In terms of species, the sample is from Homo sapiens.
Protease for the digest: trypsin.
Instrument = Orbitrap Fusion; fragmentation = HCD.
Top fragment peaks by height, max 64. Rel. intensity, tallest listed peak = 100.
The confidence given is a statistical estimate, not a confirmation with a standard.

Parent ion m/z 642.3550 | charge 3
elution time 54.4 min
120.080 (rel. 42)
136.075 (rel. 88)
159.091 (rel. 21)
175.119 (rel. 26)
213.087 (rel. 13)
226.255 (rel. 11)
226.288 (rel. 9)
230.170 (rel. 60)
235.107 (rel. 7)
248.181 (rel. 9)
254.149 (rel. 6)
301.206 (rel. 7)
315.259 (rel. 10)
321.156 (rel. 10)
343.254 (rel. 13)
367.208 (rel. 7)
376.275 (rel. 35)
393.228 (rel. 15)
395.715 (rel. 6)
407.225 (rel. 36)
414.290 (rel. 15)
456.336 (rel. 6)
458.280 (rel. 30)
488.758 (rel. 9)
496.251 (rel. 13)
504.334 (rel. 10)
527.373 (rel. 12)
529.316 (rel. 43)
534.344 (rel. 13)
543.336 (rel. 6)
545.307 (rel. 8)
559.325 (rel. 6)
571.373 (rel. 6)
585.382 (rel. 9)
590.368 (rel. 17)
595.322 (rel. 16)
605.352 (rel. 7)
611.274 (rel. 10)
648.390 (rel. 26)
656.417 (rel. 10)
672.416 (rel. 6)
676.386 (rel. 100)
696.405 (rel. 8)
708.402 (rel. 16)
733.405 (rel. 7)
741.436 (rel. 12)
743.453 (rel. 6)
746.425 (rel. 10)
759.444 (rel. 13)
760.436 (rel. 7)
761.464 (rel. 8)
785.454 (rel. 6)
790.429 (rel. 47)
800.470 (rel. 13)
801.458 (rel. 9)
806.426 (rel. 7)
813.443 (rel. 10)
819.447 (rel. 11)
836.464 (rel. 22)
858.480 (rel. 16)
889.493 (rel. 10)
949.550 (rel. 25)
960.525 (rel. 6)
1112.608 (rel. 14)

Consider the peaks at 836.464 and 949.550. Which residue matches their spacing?
The separation is 113.086, consistent with leucine or isoleucine (L/I) at residue mass 113.084.

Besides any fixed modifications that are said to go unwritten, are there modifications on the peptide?
Yes, modified as follows: a TMT 6/10/11-plex tag on the N-terminus.

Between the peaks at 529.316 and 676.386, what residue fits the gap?
The gap amounts to 147.070; the matching residue is phenylalanine (F) at residue mass 147.068.

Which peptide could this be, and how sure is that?
[TMT6plex]-IDAFHYIQLGTVYR, probability 99%

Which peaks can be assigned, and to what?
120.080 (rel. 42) imm F
136.075 (rel. 88) imm Y
159.091 (rel. 21) none
175.119 (rel. 26) y1
213.087 (rel. 13) none
226.255 (rel. 11) none
226.288 (rel. 9) none
230.170 (rel. 60) whole tag
235.107 (rel. 7) none
248.181 (rel. 9) none
254.149 (rel. 6) none
301.206 (rel. 7) none
315.259 (rel. 10) a1
321.156 (rel. 10) y2-NH3
343.254 (rel. 13) b1
367.208 (rel. 7) none
376.275 (rel. 35) none
393.228 (rel. 15) none
395.715 (rel. 6) none
407.225 (rel. 36) b5²⁺
414.290 (rel. 15) none
456.336 (rel. 6) none
458.280 (rel. 30) b2
488.758 (rel. 9) b6²⁺
496.251 (rel. 13) none
504.334 (rel. 10) none
527.373 (rel. 12) none
529.316 (rel. 43) b3
534.344 (rel. 13) none
543.336 (rel. 6) none
545.307 (rel. 8) none
559.325 (rel. 6) none
571.373 (rel. 6) none
585.382 (rel. 9) none
590.368 (rel. 17) none
595.322 (rel. 16) y5
605.352 (rel. 7) none
611.274 (rel. 10) none
648.390 (rel. 26) a4
656.417 (rel. 10) none
672.416 (rel. 6) none
676.386 (rel. 100) b4
696.405 (rel. 8) none
708.402 (rel. 16) y6
733.405 (rel. 7) none
741.436 (rel. 12) none
743.453 (rel. 6) none
746.425 (rel. 10) none
759.444 (rel. 13) none
760.436 (rel. 7) none
761.464 (rel. 8) none
785.454 (rel. 6) a5
790.429 (rel. 47) none
800.470 (rel. 13) none
801.458 (rel. 9) none
806.426 (rel. 7) none
813.443 (rel. 10) b5
819.447 (rel. 11) none
836.464 (rel. 22) y7
858.480 (rel. 16) none
889.493 (rel. 10) none
949.550 (rel. 25) y8
960.525 (rel. 6) none
1112.608 (rel. 14) y9

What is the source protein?
5'-nucleotidase domain-containing protein 3 (NT5DC3, Q86UY8), residues 162 to 175.

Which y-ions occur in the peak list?
y1, y5, y6, y7, y8 and y9.

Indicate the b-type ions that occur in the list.
b1, b2, b3, b4, b5 and b6.

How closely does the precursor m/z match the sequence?
Since the calculated m/z is 642.3543, the error works out to +1.1 ppm.